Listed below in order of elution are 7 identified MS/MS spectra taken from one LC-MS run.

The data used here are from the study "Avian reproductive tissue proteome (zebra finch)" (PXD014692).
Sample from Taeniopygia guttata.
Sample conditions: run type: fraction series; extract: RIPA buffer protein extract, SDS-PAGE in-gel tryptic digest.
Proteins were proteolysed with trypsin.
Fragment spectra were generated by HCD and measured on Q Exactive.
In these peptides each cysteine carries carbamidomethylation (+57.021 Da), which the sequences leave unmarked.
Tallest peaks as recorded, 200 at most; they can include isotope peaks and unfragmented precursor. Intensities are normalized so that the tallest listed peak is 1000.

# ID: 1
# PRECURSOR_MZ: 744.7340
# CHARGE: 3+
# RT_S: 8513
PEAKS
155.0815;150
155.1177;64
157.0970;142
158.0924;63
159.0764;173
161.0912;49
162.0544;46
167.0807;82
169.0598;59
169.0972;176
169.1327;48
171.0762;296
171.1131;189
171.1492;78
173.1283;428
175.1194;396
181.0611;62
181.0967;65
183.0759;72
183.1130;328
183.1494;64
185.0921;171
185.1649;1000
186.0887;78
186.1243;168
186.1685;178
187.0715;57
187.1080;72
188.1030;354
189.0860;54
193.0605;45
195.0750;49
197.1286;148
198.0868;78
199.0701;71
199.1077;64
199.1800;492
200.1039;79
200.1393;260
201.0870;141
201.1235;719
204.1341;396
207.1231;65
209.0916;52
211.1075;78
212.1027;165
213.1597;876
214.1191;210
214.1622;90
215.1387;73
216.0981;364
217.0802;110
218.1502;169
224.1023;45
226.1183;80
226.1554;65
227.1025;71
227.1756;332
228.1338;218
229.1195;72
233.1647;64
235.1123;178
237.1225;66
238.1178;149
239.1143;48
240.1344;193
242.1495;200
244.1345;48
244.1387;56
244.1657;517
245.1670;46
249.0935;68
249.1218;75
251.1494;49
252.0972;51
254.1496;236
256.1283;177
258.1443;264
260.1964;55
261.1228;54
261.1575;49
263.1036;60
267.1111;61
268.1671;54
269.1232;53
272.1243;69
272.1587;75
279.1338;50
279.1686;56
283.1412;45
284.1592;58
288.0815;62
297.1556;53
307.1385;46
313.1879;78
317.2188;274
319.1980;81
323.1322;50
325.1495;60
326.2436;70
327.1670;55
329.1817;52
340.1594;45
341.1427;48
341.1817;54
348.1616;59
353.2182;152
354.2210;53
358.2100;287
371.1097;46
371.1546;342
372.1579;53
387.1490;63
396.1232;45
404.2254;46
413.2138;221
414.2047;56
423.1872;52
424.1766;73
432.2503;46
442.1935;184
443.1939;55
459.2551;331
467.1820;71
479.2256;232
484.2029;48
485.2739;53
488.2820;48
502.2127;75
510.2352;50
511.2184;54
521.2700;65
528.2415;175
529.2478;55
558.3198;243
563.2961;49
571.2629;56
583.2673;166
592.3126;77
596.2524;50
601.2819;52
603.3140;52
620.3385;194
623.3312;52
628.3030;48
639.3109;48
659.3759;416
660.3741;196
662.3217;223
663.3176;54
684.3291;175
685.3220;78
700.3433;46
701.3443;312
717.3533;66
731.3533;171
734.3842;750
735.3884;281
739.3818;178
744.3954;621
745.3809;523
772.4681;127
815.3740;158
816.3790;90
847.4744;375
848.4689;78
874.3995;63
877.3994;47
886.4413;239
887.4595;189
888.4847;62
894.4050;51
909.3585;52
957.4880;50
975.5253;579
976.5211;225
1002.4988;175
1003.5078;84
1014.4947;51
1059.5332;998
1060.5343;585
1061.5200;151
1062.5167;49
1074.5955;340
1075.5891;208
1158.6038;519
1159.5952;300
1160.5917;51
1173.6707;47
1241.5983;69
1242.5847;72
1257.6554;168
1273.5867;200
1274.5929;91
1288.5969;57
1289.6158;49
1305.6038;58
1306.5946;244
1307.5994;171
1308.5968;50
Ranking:
  KFTGSVNIQVVGDDLTVTNPK: very strong
Annotation: 226.16 y2-H2O, 244.17 y2, 245.17 y2+i, 272.12 int(VGD), 288.08 int(GDD), 341.18 y3-NH3, 358.21 y3, 387.15 int(VGDD), 459.26 y4, 521.27 b5, 558.32 y5, 603.31 b6-NH3, 620.34 b6, 659.38 y6, 660.37 y6+i, 717.35 b7-NH3, 734.38 b7, 735.39 b7+i, 772.47 y7, 847.47 b8, 887.46 b17(2+), 975.53 b9, 976.52 b9+i, 1002.50 y9, 1003.51 y9+i, 1059.53 y10, 1060.53 y10+i, 1074.60 b10, 1158.60 y11, 1173.67 b11, 1257.66 y12

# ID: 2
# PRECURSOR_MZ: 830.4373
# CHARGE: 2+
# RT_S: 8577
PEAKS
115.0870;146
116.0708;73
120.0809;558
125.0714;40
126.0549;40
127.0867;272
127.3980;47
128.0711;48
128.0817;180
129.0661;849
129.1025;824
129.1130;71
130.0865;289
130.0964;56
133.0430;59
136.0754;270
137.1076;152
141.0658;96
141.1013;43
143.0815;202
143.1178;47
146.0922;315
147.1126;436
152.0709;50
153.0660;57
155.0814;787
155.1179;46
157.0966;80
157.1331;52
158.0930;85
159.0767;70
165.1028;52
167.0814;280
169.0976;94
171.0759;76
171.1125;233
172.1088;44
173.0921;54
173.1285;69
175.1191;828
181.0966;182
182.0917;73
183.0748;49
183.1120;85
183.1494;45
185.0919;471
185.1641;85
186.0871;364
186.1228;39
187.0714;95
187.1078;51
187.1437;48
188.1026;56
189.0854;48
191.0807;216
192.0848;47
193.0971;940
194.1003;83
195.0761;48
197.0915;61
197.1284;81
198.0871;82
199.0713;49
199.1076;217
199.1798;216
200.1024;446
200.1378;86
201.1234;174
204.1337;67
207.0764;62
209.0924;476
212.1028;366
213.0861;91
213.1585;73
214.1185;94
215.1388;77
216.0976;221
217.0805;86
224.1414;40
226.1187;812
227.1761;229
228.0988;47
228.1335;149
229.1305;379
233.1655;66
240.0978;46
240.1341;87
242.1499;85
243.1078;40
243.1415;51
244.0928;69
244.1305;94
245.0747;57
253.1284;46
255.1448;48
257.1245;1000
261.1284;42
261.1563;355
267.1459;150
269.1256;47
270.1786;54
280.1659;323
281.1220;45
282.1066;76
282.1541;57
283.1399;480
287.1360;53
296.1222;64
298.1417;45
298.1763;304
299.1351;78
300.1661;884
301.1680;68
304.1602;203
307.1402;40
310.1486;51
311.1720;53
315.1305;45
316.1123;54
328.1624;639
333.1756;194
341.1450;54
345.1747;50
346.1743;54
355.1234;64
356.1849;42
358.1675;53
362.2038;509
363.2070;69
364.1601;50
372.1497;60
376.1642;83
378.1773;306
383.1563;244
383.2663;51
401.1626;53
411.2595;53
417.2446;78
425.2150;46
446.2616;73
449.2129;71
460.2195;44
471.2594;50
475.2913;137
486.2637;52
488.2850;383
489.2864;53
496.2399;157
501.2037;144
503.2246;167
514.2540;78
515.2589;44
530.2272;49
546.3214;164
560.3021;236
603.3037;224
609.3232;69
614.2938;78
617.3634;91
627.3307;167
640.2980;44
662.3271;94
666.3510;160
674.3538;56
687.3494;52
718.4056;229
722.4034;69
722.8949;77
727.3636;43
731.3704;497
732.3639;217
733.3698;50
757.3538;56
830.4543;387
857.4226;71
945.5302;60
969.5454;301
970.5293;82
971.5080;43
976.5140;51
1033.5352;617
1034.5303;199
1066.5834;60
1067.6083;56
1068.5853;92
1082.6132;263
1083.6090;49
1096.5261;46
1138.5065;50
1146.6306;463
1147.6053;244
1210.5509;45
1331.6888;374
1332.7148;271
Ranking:
  TDPSILGGM(ox)IVNIGEK: strong
Annotation: 129.10 y1-H2O, 130.09 y1-NH3, 147.11 y1, 189.09 a2, 199.07 b2-H2O, 217.08 b2, 296.12 b3-H2O, 333.18 y3, 383.16 b4-H2O, 401.16 b4, 446.26 y4, 496.24 b5-H2O, 514.25 b5, 515.26 b5+i, 560.30 y5, 609.32 b6-H2O, 627.33 b6, 666.35 b7-H2O, 722.40 y14(2+), 976.51 y9, 1033.54 y10, 1034.53 y10+i, 1082.61 y11-CH4SO, 1083.61 y11-CH4SO+i, 1146.63 y11

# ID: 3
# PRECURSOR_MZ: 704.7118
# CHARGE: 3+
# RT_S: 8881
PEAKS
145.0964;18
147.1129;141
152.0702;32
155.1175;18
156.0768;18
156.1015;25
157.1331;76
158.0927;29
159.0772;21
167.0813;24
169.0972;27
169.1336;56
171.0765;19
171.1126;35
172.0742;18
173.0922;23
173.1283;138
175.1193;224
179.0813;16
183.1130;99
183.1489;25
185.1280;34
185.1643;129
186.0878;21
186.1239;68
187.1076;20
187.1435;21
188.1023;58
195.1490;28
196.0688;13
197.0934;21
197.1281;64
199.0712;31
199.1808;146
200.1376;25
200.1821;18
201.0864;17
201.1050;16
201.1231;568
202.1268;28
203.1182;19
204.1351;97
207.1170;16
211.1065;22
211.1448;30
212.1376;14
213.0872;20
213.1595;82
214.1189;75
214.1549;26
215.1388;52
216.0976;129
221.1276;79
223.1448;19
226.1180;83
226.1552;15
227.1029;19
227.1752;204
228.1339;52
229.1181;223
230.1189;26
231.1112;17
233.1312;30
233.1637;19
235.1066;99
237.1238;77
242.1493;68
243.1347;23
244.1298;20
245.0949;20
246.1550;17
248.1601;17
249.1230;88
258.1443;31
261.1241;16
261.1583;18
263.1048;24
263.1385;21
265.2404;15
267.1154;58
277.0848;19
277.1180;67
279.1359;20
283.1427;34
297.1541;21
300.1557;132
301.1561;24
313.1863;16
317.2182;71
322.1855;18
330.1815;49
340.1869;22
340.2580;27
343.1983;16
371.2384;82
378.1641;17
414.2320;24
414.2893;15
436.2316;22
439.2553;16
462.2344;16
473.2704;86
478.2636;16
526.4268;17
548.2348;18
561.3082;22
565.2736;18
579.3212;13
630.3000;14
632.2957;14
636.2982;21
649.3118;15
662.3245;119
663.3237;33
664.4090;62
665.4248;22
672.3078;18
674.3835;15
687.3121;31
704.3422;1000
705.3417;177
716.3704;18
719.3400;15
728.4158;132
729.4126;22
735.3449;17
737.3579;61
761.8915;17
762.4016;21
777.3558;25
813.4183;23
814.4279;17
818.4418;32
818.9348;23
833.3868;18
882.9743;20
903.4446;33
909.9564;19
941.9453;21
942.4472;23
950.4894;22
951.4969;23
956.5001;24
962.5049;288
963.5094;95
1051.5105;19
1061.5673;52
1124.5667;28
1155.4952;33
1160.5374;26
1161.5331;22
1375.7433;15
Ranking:
  VTFELFADKVPKTAENFR: very strong
Annotation: 158.09 y1-NH3, 173.13 a2, 175.12 y1, 183.11 b2-H2O, 201.12 b2, 202.13 b2+i, 283.14 y4(2+), 322.19 y2, 330.18 b3-H2O, 343.20 int(DKV), 378.16 int(TFE), 414.23 int(ADKV), 436.23 y3, 462.23 int(FADK), 565.27 y4, 636.30 y5, 719.34 y6-H2O, 737.36 y6, 761.89 y13(2+), 818.44 y14(2+), 882.97 y15(2+), 956.50 y16(2+), 962.50 y8, 963.51 y8+i, 1061.57 y9, 1375.74 b12

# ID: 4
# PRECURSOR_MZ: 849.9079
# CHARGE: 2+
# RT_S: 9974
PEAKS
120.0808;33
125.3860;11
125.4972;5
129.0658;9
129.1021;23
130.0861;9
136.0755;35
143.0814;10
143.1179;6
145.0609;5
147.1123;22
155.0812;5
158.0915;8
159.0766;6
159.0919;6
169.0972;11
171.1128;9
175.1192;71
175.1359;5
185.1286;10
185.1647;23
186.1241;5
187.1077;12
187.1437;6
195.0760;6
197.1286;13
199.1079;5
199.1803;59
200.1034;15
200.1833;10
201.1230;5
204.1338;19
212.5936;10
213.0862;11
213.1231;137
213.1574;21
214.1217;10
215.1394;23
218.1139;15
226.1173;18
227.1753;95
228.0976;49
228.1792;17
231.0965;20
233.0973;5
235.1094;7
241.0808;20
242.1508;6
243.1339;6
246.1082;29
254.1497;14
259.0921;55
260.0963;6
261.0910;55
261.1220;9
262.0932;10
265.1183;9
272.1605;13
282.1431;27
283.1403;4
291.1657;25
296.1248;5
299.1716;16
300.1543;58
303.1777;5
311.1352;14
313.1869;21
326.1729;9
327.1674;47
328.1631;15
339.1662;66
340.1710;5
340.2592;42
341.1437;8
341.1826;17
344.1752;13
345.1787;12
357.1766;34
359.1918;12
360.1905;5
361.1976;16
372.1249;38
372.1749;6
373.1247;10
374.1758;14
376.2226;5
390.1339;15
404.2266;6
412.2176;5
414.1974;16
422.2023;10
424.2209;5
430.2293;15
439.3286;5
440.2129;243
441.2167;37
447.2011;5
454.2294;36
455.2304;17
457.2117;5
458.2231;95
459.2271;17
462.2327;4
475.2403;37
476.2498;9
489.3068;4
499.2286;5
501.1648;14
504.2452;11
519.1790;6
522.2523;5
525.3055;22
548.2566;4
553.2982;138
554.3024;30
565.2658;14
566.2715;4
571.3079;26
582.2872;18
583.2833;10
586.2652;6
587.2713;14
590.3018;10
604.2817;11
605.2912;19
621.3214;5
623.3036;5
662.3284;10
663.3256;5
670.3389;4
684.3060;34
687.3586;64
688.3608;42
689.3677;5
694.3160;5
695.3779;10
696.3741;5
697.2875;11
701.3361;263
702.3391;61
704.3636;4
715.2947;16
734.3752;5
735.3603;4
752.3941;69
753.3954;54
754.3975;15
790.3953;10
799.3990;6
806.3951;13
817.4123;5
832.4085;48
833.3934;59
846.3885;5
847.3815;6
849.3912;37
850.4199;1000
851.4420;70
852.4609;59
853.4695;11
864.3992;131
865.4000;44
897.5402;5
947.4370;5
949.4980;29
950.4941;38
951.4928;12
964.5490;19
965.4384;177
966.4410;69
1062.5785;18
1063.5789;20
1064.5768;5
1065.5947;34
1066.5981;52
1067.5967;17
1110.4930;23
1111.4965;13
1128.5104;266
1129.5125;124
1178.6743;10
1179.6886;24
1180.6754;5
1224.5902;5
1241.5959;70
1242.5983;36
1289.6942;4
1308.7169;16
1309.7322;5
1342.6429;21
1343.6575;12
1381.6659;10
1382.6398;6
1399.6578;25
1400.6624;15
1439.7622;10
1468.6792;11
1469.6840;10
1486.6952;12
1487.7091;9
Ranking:
  (ac)-AVSGTLYTYPENWR: very strong
Annotation: 136.08 imm Y, 145.06 int(SG), 158.09 y1-NH3, 159.08 int(GT), 159.09 imm W, 169.10 int(VS-H2O), 175.12 y1, 185.13 a2, 187.11 int(VS), 187.14 int(TL-CO), 197.13 int(TL-H2O), 213.12 b2, 215.14 int(TL), 228.10 int(SGT-H2O), 246.11 int(SGT), 261.12 int(YP), 265.12 int(YT), 272.16 a3, 282.14 b3-H2O, 300.15 b3, 339.17 b4-H2O, 340.17 b4-H2O+i, 341.14 int(PEN), 344.18 y2-NH3, 345.18 int(VSGT), 357.18 b4, 359.19 int(SGTL), 361.20 y2, 430.23 a5, 440.21 b5-H2O, 441.22 b5-H2O+i, 458.22 b5, 459.23 b5+i, 475.24 y3, 553.30 b6-H2O, 554.30 b6-H2O+i, 571.31 b6, 604.28 y4, 684.31 y5-NH3, 701.34 y5, 702.34 y5+i, 734.38 b7, 817.41 b8-H2O, 846.39 y6-H2O, 864.40 y6, 865.40 y6+i, 947.44 y7-H2O, 965.44 y7, 966.44 y7+i, 1110.49 y8-H2O, 1111.50 y8-H2O+i, 1128.51 y8, 1129.51 y8+i, 1241.60 y9, 1242.60 y9+i, 1342.64 y10, 1343.66 y10+i, 1382.64 y11-NH3, 1399.66 y11, 1400.66 y11+i, 1468.68 y12-H2O, 1469.68 y12-H2O+i, 1486.70 y12, 1487.71 y12+i
Probably co-isolated: EEMELTLVGLQYSGK/2 at m/z 848.93, with 147.11 y1, 204.13 y2, 259.09 b2, 291.17 y3, 390.13 b3, 454.23 y4, 519.18 b4, 582.29 y5, 752.39 y7, 964.55 y9, 1065.59 y10, 1178.67 y11

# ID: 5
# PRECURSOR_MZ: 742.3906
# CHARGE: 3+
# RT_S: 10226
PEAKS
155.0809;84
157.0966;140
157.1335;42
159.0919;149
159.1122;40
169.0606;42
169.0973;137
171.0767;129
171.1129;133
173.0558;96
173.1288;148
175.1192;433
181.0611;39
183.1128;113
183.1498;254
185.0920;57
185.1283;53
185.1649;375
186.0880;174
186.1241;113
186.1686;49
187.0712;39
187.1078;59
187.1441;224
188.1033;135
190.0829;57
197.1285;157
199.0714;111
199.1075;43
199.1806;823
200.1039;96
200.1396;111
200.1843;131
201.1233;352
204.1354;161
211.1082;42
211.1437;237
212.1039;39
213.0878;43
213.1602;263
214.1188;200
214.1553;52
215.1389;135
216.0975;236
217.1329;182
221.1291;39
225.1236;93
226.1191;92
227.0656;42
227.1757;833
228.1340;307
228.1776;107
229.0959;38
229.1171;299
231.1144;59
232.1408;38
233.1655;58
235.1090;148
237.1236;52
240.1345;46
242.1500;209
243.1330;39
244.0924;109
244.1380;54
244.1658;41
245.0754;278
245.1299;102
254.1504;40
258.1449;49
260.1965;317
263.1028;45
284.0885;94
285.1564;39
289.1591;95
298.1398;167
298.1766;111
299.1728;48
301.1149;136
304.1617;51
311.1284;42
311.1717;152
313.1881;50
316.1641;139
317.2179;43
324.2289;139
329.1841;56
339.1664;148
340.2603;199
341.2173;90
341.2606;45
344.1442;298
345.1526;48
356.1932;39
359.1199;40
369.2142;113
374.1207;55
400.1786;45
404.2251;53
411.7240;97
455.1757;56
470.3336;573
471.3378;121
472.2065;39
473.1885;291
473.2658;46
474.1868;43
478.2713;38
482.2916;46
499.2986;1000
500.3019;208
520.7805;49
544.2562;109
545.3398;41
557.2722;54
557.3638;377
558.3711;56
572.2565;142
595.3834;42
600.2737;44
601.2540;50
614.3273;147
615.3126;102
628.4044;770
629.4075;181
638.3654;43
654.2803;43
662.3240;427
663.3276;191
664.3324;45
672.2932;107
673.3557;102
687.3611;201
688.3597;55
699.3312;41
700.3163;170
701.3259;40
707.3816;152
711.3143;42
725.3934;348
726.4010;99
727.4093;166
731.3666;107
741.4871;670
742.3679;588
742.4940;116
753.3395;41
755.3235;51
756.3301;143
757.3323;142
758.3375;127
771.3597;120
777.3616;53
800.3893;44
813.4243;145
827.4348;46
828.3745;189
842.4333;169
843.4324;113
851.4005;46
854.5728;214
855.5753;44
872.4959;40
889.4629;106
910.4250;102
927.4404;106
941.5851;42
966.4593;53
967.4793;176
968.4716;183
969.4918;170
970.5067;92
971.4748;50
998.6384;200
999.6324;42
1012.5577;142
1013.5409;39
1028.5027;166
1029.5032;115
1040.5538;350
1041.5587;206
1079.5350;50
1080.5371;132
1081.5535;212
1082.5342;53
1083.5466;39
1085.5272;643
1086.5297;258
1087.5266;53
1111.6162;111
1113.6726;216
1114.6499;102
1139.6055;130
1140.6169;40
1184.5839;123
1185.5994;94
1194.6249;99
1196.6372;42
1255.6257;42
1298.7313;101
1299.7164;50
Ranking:
  VEDEVQAGVGQDGSLLASPLLK: very strong
Annotation: 187.14 y3(2+), 201.12 a2, 211.11 b2-H2O, 214.12 int(GVG), 228.13 int(AGV), 229.12 b2, 240.13 int(GSL-H2O), 258.14 int(GSL), 260.20 y2, 285.16 int(VGQ), 298.18 int(SPL), 299.17 int(VQA), 301.11 int(GQD), 324.23 int(PLL), 344.14 b3, 356.19 int(VQAG), 369.21 int(LASP), 374.12 int(EDE), 455.18 b4-H2O, 470.33 y4, 471.34 y4+i, 472.21 int(DEVQ), 473.19 b4, 557.36 y5, 558.37 y5+i, 572.26 b5, 628.40 y6, 629.41 y6+i, 700.32 b6, 701.33 b6+i, 753.34 b7-H2O, 771.36 b7, 828.37 b8, 854.57 y8, 855.58 y8+i, 910.43 b9-NH3, 927.44 b9, 966.46 b10-H2O, 1298.73 y13

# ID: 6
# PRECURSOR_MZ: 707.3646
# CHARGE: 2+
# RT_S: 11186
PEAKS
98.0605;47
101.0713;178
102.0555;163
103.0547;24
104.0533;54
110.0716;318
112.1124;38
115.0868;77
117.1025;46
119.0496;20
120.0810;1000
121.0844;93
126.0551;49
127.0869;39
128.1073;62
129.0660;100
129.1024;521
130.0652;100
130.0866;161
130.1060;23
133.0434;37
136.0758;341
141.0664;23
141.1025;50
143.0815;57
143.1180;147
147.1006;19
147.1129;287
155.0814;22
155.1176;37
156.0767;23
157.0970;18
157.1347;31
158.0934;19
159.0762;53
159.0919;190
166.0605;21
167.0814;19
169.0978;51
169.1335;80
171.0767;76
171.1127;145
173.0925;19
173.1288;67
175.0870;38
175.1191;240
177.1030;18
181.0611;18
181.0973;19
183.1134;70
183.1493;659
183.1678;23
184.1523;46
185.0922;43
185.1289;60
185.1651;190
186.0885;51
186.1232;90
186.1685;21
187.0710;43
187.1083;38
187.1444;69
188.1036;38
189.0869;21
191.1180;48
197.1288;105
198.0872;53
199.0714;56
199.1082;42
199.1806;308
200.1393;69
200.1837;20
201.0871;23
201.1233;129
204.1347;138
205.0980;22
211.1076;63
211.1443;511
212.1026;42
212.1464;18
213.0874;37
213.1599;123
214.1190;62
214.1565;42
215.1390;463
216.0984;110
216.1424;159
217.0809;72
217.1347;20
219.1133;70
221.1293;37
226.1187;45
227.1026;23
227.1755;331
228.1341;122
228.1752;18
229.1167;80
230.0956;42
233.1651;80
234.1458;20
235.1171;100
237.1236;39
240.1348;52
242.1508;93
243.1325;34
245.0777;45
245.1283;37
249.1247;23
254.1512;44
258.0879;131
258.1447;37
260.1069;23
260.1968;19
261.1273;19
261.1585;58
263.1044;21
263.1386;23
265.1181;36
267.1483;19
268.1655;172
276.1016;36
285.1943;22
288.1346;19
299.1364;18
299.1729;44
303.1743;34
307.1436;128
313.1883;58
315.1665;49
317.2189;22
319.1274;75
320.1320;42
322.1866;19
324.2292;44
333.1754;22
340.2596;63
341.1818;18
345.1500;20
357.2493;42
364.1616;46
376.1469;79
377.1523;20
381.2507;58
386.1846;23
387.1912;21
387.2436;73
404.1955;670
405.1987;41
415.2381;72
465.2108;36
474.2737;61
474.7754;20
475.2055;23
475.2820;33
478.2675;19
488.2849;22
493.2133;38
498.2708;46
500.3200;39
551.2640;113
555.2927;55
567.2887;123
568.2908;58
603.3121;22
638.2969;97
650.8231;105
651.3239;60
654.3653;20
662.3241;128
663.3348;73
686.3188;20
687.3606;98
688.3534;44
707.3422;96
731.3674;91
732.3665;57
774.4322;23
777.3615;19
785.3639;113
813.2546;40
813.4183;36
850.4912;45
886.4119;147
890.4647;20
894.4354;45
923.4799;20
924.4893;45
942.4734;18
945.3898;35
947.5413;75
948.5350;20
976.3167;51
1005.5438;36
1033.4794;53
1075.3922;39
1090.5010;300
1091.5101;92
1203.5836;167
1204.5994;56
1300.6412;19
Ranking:
  LPLGFTFSFPCK: very strong
Annotation: 120.08 imm F, 121.08 imm F+i, 129.10 y1-H2O, 130.09 y1-NH3, 130.11 y1-H2O+i, 133.04 imm C(cam), 147.11 y1, 183.15 a2, 184.15 a2+i, 211.14 b2, 212.15 b2+i, 268.17 int(PLG), 307.14 y2, 324.23 b3, 381.25 b4, 386.18 y3-H2O, 404.20 y3, 405.20 y3+i, 551.26 y4, 638.30 y5, 650.82 y11(2+), 651.32 y11(2+)+i, 785.36 y6, 886.41 y7, 1033.48 y8, 1090.50 y9, 1091.51 y9+i, 1203.58 y10, 1300.64 y11

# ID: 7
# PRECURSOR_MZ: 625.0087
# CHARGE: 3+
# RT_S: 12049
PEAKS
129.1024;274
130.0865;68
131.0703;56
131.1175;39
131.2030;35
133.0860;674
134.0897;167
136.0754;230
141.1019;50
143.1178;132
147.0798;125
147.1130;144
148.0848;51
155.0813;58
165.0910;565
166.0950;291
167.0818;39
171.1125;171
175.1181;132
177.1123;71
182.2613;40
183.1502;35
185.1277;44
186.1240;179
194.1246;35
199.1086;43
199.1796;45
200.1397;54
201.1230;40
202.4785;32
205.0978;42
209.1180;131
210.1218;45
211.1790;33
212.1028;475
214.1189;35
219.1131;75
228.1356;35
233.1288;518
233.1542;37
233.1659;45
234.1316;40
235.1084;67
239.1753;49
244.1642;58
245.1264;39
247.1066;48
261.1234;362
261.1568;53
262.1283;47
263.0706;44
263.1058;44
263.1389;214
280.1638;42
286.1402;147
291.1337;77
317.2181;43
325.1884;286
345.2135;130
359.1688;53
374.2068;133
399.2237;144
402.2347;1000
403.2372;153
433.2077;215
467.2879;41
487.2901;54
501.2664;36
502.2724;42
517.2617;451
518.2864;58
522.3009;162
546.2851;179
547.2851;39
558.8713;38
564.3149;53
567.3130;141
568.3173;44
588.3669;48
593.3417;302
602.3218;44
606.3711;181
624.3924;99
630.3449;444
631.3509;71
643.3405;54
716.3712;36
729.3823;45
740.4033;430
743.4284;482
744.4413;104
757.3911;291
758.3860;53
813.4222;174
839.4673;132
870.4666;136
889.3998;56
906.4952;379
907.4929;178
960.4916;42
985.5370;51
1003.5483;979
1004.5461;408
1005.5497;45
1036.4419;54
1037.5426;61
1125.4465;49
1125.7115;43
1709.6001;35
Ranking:
  LGLDFPNLPYLIDGPTK: very strong
Annotation: 129.10 y1-H2O, 130.09 y1-NH3, 136.08 imm Y, 143.12 a2, 147.11 y1, 171.11 b2, 286.14 int(GLD), 325.19 int(PNL), 345.21 y3, 359.17 int(FPN), 374.21 int(LPY), 399.22 b4, 402.23 y4, 403.24 y4+i, 487.29 int(LPYL), 502.27 y9(2+), 517.26 y5, 602.32 int(PYLID), 630.34 y6, 631.35 y6+i, 643.34 b6, 729.38 y13-NH3(2+), 743.43 y7, 757.39 b7, 870.47 b8, 906.50 y8, 907.49 y8+i, 985.54 y9-H2O, 1003.55 y9, 1004.55 y9+i, 1005.55 y9+2i
Probably co-isolated: FGVEQNVDM(ox)VFASFIR/3 at m/z 625.64, with 175.12 y1, 205.10 b2, 433.21 b4, 522.30 y4, 593.34 y5, 889.40 b8, 1036.44 b9